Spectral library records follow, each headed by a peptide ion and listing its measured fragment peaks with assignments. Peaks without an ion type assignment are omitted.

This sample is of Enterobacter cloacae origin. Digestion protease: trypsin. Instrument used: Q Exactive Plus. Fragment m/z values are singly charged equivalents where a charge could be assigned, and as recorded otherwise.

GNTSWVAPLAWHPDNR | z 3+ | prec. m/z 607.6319
ion at 141.102, 3 "int(AP-CO)"
ion at 143.117, 3 "int(VA-CO)"
ion at 155.046, 5 "b2-NH3"
ion at 159.092, 26 "immonium W"
ion at 169.098, 4 "int(AP)"
ion at 171.077, 4 "int(TS-H2O)"
ion at 171.113, 3 "int(VA)"
ion at 172.072, 14 "b2"
ion at 175.119, 9 "y1"
ion at 183.150, 8 "int(PL-CO)"
ion at 189.087, 3 "int(TS)"
ion at 211.144, 5 "int(PL)"
ion at 216.098, 3 "int(NT)"
ion at 246.125, 3 "int(SW-CO)"
ion at 255.109, 6 "b3-H2O"
ion at 258.161, 17 "int(WV-CO)"
ion at 273.119, 6 "b3"
ion at 274.120, 12 "int(SW)"
ion at 282.182, 13 "int(APL)"
ion at 286.156, 8 "int(WV)"
ion at 289.163, 35 "y2"
ion at 342.141, 6 "b4-H2O"
ion at 353.219, 4 "int(APLA)"
ion at 373.188, 6 "int(SWV)"
ion at 395.184, 2 "int(AWH)"
ion at 404.190, 2 "y3"
ion at 468.264, 4 "int(PLAW)"
ion at 501.243, 39 "y4"
ion at 528.216, 4 "b5-H2O"
ion at 605.316, 11 "int(PLAWH)"
ion at 638.302, 31 "y5"
ion at 824.382, 25 "y6"
ion at 895.419, 34 "y7"
ion at 1008.505, 14 "y8"
ion at 1105.557, 100 "y9"
ion at 1176.593, 46 "y10"
ion at 1461.753, 4 "y12"
P(correct): 99%

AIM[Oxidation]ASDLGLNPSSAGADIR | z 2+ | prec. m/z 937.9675
ion at 157.133, 4 "a2"
ion at 175.119, 9 "y1"
ion at 185.128, 6 "b2"
ion at 191.085, 2 "int(M[Oxidation]A-CO)"
ion at 219.080, 8 "int(M[Oxidation]A)"
ion at 261.126, 2 "int(IM[Oxidation])"
ion at 288.102, 1 "int(M[Oxidation]AS-H2O)"
ion at 288.203, 54 "y2"
ion at 306.112, 4 "int(M[Oxidation]AS)"
ion at 332.163, 26 "b3"
ion at 387.187, 1 "int(ASDL)"
ion at 403.200, 4 "b4"
ion at 421.138, 10 "int(M[Oxidation]ASD)"
ion at 462.238, 2 "a5"
ion at 474.270, 1 "y4"
ion at 490.233, 2 "b5"
ion at 531.290, 11 "y5"
ion at 541.261, 3 "b6-CH4SO"
ion at 587.249, 8 "b6-H2O"
ion at 602.329, 8 "y6"
ion at 605.260, 13 "b6"
ion at 654.346, 4 "b7-CH4SO"
ion at 689.354, 7 "y7"
ion at 700.333, 3 "b7-H2O"
ion at 711.365, 3 "b8-CH4SO"
ion at 718.344, 6 "b7"
ion at 757.356, 2 "b8-H2O"
ion at 775.363, 5 "b8"
ion at 855.432, 2 "y9-H2O"
ion at 856.426, 2 "y9-H2O isotope"
ion at 873.442, 100 "y9"
ion at 888.449, 5 "b9"
ion at 969.480, 1 "y10-H2O"
ion at 970.462, 3 "y10-NH3"
ion at 987.485, 60 "y10"
ion at 1100.567, 21 "y11"
ion at 1157.590, 78 "y12"
ion at 1270.672, 23 "y13"
ion at 1385.702, 17 "y14"
ion at 1543.770, 18 "y16"
P(correct): 99%

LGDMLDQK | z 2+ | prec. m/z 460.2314
ion at 84.045, 2 "immonium Q-NH3"
ion at 84.082, 5 "immonium K-NH3"
ion at 86.097, 100 "immonium L/I"
ion at 101.072, 2 "immonium Q"
ion at 104.054, 3 "immonium M"
ion at 129.103, 8 "y1-H2O"
ion at 130.087, 2 "y1-NH3"
ion at 143.118, 7 "a2"
ion at 147.114, 5 "y1"
ion at 171.113, 11 "b2"
ion at 219.080, 2 "int(DM-CO)"
ion at 244.094, 1 "int(DQ)"
ion at 247.075, 2 "int(DM)"
ion at 257.162, 7 "y2-H2O"
ion at 258.146, 13 "a3"
ion at 275.172, 13 "y2"
ion at 286.141, 11 "b3"
ion at 304.097, 5 "int(GDM)"
ion at 360.161, 2 "int(DML)"
ion at 390.201, 10 "y3"
ion at 417.182, 2 "b4"
ion at 503.285, 9 "y4"
ion at 634.326, 10 "y5"
ion at 749.354, 14 "y6"
ion at 789.356, 2 "y7-NH3"
ion at 806.374, 37 "y7"
P(correct): 99%